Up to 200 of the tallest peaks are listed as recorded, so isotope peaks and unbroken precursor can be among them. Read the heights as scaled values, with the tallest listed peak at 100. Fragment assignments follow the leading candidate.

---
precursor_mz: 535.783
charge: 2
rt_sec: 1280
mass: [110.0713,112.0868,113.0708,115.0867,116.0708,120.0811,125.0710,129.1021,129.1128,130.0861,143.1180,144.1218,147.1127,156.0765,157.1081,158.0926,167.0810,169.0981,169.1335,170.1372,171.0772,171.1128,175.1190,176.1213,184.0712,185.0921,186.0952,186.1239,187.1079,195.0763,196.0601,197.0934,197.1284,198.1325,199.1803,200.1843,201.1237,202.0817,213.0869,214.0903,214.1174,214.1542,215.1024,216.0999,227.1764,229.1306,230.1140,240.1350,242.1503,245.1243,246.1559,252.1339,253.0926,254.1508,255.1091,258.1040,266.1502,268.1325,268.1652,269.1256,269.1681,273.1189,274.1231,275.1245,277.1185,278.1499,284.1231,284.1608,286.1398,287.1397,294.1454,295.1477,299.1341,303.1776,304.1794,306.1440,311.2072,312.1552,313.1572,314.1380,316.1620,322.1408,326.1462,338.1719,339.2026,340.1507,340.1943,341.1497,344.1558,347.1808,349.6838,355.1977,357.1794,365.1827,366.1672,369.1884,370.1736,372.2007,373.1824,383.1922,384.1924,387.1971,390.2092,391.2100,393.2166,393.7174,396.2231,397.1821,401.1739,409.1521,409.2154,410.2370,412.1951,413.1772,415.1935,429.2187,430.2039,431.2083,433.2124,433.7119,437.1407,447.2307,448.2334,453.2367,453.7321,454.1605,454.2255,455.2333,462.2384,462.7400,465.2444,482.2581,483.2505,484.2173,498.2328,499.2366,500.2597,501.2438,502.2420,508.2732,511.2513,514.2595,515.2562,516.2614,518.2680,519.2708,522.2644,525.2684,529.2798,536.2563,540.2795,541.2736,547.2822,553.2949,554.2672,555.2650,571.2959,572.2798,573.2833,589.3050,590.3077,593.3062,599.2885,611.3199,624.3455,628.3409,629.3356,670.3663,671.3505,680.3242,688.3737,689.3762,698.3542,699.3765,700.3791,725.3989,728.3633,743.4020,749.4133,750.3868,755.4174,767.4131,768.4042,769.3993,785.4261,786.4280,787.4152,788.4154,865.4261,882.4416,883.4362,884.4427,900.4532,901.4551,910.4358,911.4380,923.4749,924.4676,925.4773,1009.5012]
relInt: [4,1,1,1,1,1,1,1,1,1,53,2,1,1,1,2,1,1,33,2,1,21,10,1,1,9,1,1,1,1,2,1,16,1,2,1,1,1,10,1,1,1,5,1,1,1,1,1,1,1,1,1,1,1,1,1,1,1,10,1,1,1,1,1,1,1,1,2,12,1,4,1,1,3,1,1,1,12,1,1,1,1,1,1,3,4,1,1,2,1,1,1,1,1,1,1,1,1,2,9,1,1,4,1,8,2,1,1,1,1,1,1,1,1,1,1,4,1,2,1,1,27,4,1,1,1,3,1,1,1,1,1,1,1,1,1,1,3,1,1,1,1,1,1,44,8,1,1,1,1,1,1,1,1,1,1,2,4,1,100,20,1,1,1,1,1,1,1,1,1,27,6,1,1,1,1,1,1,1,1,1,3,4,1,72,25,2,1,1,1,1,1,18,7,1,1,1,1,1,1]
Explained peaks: 175.1190 y1, 246.1559 y2, 303.1776 y3, 390.2092 y4, 447.2307 y5, 518.2680 y6, 589.3050 y7, 688.3737 y8, 785.4261 y9, 393.2166 y9 2+, 900.4532 y10, 500.2597 y11 2+, 171.1128 b2, 286.1398 b3, 383.1922 b4, 482.2581 b5, 553.2949 b6, 157.1081 y1-H2O, 158.0926 y1-NH3, 229.1306 y2-NH3, 372.2007 y4-H2O, 373.1824 y4-NH3, 429.2187 y5-H2O, 430.2039 y5-NH3, 501.2438 y6-NH3, 571.2959 y7-H2O, 572.2798 y7-NH3, 670.3663 y8-H2O, 671.3505 y8-NH3, 767.4131 y9-H2O, 768.4042 y9-NH3, 882.4416 y10-H2O, 268.1325 b3-H2O, 365.1827 b4-H2O, 143.1180 a2, 355.1977 a4, 169.1335 internal PV-CO, 184.0712 internal GSG-H2O, 185.0921 internal DP-CO, 187.1079 internal VD-CO, 197.1284 internal PV, 202.0817 internal GSG, 213.0869 internal DP, 215.1024 internal VD, 216.0999 internal AGS, 242.1503 internal VAA, 268.1652 internal PVA, 273.1189 internal AGSG, 312.1552 internal VDP, 339.2026 internal PVAA, 396.2231 internal PVAAG, 112.0868 immonium R-NH3, 129.1128 immonium R, 144.1218 a2 isotope, 170.1372 internal PV-CO isotope, 176.1213 y1 isotope, 186.0952 internal DP-CO isotope, 198.1325 internal PV isotope, 214.0903 internal DP isotope, 269.1681 internal PVA isotope, 274.1231 internal AGSG isotope, 304.1794 y3 isotope, 313.1572 internal VDP isotope, 384.1924 b4 isotope, 391.2100 y4 isotope, 393.7174 y9 2+ isotope, 431.2083 y5-NH3 isotope, 448.2334 y5 isotope, 519.2708 y6 isotope, 573.2833 y7-NH3 isotope, 590.3077 y7 isotope, 689.3762 y8 isotope, 786.4280 y9 isotope, 901.4551 y10 isotope
Call: AVDPVAAGSGAR (confident, 99%)
Modified residues: none
Calculated mass: 1069.5516 Da
Matched intensity: 87%
Bond coverage: 11 of 11
Order taken from the database: none

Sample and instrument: The sample: run type: standard. These are HCD spectra. Source: synthetic peptides.